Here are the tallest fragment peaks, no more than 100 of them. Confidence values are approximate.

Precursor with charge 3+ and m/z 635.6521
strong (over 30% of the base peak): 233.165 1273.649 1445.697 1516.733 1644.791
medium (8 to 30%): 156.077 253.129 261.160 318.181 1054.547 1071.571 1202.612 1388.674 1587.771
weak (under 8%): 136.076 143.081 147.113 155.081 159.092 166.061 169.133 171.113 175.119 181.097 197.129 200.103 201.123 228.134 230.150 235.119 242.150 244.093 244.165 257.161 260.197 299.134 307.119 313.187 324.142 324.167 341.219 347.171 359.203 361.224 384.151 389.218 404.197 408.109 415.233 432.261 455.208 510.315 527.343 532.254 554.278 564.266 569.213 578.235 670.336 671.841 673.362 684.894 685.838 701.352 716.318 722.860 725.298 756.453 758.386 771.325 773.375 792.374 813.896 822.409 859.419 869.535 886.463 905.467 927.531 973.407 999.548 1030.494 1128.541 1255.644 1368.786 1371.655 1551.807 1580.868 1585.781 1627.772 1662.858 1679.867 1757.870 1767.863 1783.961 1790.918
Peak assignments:
y1: 175.119
y4: 527.343
y9: 1071.571
y10: 1202.612
y11: 1273.649
y12: 1388.674
y13: 1445.697
y14: 1516.733
y15: 1587.771
y16: 1644.791
y17: 1757.870
b2: 261.160
b3: 318.181
b4: 389.218
y4-NH3: 510.315
y9-NH3: 1054.547
y11-H2O: 1255.644
y12-NH3: 1371.655
y12-H2O++: 685.838
y16-NH3: 1627.772
y16-H2O++: 813.896
a2: 233.165
a4: 361.224
int AA: 143.081
int VP-CO: 169.133
int LG: 171.113
int VP: 197.129
int GAA: 200.103
int LGA: 242.150
int AGN[+0.9840]: 244.093
int LGAA: 313.187
Best hit: FLGAAGN[+0.9840]AMPTSC[+57.0215]VPVRR
Confidence: good, 95%
Modified residues: deamidation on N7 and carbamidomethylation on C13
Formula: C81H133N25O24S2
Calculated mass: 1903.9397 Da
Precursor error: -2.7 ppm
Intensity explained: 72%

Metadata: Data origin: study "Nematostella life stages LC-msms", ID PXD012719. Organism: Nematostella vectensis. Digestion of the proteins employed trypsin. Which instrument? Q Exactive. Peaks come from MaxQuant's processed lists, in which most multiply charged fragments are given as 1+.